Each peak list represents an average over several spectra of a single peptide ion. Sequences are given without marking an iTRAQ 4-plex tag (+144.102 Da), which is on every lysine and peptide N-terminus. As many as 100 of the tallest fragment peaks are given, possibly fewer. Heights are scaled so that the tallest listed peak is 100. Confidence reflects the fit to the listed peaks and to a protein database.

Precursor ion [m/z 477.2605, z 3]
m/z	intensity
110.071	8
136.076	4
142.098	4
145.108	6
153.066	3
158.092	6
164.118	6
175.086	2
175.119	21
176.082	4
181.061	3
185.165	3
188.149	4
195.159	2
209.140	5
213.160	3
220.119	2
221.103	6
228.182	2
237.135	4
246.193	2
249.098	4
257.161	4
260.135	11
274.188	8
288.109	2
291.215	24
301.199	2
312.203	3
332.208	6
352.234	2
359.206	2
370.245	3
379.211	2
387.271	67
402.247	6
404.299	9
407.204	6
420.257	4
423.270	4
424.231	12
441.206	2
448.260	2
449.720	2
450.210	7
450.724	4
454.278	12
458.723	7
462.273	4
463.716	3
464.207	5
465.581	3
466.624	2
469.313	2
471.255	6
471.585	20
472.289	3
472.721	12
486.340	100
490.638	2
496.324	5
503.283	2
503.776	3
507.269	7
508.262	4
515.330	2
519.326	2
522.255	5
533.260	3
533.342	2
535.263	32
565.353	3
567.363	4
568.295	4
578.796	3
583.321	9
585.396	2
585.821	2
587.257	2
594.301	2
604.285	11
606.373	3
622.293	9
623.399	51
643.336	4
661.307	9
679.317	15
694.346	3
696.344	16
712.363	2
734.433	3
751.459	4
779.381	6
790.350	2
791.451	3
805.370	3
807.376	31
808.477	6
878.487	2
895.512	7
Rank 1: DFQSGQHVIVR 99%
Mods: only the fixed ones
Elemental formula: C60[13C]3H100N19[15N]O18
Monoisotopic mass: 1428.7595 Da
Backbone bonds with an ion: 10 of 10
Stretches of unproven order: none
Interpreted peaks: 110.07 imm. H, 145.11 whole tag, 158.09 y1-NH3, 175.12 y1, 185.17 int. VI-CO, 209.14 int. HV-CO, 213.16 int. VI, 237.14 int. HV, 257.16 y2-NH3, 260.14 b1, 274.19 y2, 312.20 y5(2+), 370.25 y3-NH3, 379.21 a2, 387.27 y3, 407.20 b2, 448.26 y8(2+), 463.72 b7-H2O(2+), 464.21 b7-NH3(2+), 469.31 y4-NH3, 471.26 precursor-H2O(3+), 471.59 precursor-NH3(3+), 472.72 b7(2+), 486.34 y4, 503.28 y9-H2O(2+), 503.78 y9-NH3(2+), 507.27 a3, 522.26 b8(2+), 535.26 b3, 578.80 b9(2+), 585.82 y10(2+), 594.30 a4, 604.29 b4-H2O, 606.37 y5-NH3, 622.29 b4, 623.40 y5, 661.31 b5-H2O, 679.32 b5, 734.43 y6-NH3, 751.46 y6, 779.38 a6, 790.35 b6-NH3, 791.45 y7-NH3, 807.38 b6, 808.48 y7, 878.49 y8-NH3, 895.51 y8

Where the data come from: Sample source (organism): Plasmodium falciparum. Fragmentation was carried out by HCD.